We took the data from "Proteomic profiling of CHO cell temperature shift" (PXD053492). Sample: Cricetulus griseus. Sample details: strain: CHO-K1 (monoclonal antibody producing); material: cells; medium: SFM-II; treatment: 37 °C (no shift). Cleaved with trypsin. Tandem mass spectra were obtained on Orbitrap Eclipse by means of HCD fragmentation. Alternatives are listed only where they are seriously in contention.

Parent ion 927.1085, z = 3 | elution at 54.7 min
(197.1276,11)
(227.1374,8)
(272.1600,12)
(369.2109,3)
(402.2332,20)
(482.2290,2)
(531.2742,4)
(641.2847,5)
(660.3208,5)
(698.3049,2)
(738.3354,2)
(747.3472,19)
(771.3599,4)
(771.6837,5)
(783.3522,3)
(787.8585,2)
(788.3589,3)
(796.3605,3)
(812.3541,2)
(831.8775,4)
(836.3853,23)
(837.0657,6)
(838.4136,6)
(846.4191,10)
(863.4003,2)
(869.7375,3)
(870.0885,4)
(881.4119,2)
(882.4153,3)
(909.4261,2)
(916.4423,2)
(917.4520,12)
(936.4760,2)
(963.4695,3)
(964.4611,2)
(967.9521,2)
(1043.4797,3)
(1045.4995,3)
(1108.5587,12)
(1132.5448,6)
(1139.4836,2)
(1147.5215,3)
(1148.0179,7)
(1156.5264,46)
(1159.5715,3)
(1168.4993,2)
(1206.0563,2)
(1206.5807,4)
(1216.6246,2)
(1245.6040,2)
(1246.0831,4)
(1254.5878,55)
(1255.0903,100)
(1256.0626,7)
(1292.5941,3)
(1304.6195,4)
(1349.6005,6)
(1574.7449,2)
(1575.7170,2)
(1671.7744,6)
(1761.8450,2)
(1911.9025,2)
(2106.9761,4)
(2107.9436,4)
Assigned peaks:
- internal VP, 197.13
- b3, 272.16
- b4, 369.21
- y4, 402.23
- y5, 531.27
- internal PEREE, 641.28
- y6, 660.32
- internal PEREEP, 738.34
- y7, 747.35
- y15++, 787.86
- y15++ iso1, 788.36
- y16++, 836.39
- y8, 846.42
- y9, 917.45
- y19++, 1043.48
- y10, 1045.50
- b10, 1108.56
- y11, 1132.54
- y21-H2O++, 1147.52
- y21-NH3++, 1148.02
- y21++, 1156.53
- y22++, 1206.06
- y23-NH3++, 1246.08
- y23++, 1254.59
- y23++ iso1, 1255.09
- y12, 1292.59
- y13, 1349.60
- y16, 1671.77
Likeliest peptide: TAVPVPEREEPPQGC[Carbamidomethyl]SQAVSEEPSAK
Estimated confidence: very high
Calculated monoisotopic mass: 2778.3130 Da
Precursor mass error: -3.4 ppm
Intensity explained: 77%
Backbone bonds with an ion: 16 of 25
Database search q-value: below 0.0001
Precursor neutral mass: 2778.304 Da
Order taken from the database: T1-V3, P6-E7, R8-E10, P12-Q13, P23-K26